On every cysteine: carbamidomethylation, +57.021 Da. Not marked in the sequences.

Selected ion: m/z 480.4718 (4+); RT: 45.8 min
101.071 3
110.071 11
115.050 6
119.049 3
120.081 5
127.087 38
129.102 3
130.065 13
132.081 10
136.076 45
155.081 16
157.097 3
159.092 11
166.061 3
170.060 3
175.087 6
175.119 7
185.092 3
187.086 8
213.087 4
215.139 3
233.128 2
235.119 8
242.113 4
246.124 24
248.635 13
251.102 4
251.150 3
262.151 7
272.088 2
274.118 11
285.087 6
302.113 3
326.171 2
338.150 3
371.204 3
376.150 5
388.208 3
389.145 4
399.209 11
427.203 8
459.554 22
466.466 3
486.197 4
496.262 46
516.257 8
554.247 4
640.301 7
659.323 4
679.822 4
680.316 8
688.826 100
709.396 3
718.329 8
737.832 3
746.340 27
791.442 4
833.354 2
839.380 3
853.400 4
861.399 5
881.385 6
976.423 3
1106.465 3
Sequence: GPSWDPFRDW[Oxidation]YPHSR (confidence 0.90)
Elemental formula: C89H115N25O24
Error: +1.8 ppm
Explained intensity: 80%
Bond coverage: 12 of 14
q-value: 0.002
Species: Homo sapiens
Labelled peaks:
101.071 3 unassigned
110.071 11 imm H
115.050 6 unassigned
119.049 3 unassigned
120.081 5 imm F
127.087 38 a2
129.102 3 unassigned
130.065 13 unassigned
132.081 10 unassigned
136.076 45 imm Y
155.081 16 b2
157.097 3 internal PS-CO
159.092 11 imm W
166.061 3 unassigned
170.060 3 unassigned
175.087 6 unassigned
175.119 7 y1
185.092 3 internal PS
187.086 8 unassigned
213.087 4 internal DP
215.139 3 unassigned
233.128 2 unassigned
235.119 8 internal PH
242.113 4 b3
246.124 24 internal SW-CO
248.635 13 y4++
251.102 4 unassigned
251.150 3 unassigned
262.151 7 y2
272.088 2 unassigned
274.118 11 internal SW
285.087 6 unassigned
302.113 3 internal WD
326.171 2 unassigned
338.150 3 unassigned
371.204 3 unassigned
376.150 5 unassigned
388.208 3 unassigned
389.145 4 internal SWD
399.209 11 y3
427.203 8 y9+++
459.554 22 y10+++
466.466 3 unassigned
486.197 4 internal PSWD
496.262 46 y4
516.257 8 internal DPFR
554.247 4 unassigned
640.301 7 y9++
659.323 4 y5
679.822 4 y10-H2O++
680.316 8 y10-NH3++
688.826 100 y10++
709.396 3 unassigned
718.329 8 internal PFRDW[Oxidation]
737.832 3 y11-NH3++
746.340 27 y11++
791.442 4 unassigned
833.354 2 unassigned
839.380 3 y12++
853.400 4 unassigned
861.399 5 y6
881.385 6 unassigned
976.423 3 y7
1106.465 3 unassigned

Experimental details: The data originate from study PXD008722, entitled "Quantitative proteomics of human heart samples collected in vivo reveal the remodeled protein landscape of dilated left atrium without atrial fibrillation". Source organism: Homo sapiens. Experimental condition: material: right atrium biopsy; clinical group: mitral valve regurgitation; fraction: 5. Protein digestion was performed with trypsin. Precursors were fragmented using HCD; instrument: Q Exactive.